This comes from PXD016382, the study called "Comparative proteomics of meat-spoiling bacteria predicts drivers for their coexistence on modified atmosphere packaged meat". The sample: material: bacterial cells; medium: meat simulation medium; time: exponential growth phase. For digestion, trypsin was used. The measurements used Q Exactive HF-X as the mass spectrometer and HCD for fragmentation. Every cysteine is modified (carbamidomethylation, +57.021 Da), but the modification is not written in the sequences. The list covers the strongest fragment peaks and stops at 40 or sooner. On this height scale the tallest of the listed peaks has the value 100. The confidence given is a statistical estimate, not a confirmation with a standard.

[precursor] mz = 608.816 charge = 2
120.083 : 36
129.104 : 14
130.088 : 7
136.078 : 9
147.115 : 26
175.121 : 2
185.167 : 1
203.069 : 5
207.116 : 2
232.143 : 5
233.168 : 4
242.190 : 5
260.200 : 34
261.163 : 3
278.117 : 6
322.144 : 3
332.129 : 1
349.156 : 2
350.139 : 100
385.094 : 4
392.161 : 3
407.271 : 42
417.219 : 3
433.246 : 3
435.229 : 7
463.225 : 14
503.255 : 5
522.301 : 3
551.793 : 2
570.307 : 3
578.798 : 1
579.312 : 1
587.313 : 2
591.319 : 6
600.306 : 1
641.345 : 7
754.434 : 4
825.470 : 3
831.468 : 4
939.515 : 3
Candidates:
#1 (+43.01)-AYNAIAHGTGAK	high
Theoretical neutral mass: 1215.5996 Da | Share of listed intensity explained: 23% | Cleavages seen: 8 of 11 | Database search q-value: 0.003 | Taxon: Carnobacterium maltaromaticum | Observed mass: 1215.617 Da | Residues whose order the peaks leave open: G8-A11
What each peak is: [(147.115, "y(1)"), (129.104, "y(1)-H2O"), (136.078, "Imm-Y"), (641.345, "y(7)"), (130.088, "y(1)-NH3"), (278.117, "b(2)"), (754.434, "y(8)"), (939.515, "y(10)"), (392.161, "b(3)"), (570.307, "y(6)"), (433.246, "y(5)"), (825.470, "y(9)"), (551.793, "y(11)++"), (600.306, "precursor-NH3++")]